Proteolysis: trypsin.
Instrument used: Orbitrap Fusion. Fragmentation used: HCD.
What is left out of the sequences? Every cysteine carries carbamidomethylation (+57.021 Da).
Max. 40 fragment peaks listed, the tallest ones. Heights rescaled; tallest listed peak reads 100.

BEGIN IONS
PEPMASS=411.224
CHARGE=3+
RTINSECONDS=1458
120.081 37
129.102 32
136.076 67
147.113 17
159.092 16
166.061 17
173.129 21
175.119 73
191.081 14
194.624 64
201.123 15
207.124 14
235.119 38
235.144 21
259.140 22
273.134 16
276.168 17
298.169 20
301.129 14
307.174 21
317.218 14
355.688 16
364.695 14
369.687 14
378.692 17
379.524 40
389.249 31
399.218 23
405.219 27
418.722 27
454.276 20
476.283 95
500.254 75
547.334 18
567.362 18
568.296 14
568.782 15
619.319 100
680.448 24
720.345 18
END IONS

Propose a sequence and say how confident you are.
RFISDHSITR - 99%

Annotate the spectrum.
619.319 b5; 476.283 y4; 175.119 y1; 120.081 imm. F; 389.249 y3; 405.219 precursor-H2O 3+; 259.140 y2-NH3; 173.129 internal IS-CO; 307.174 y5 2+; 298.169 y5-H2O 2+; 276.168 y2; 378.692 b6 2+; 201.123 internal IS; 369.687 b6-H2O 2+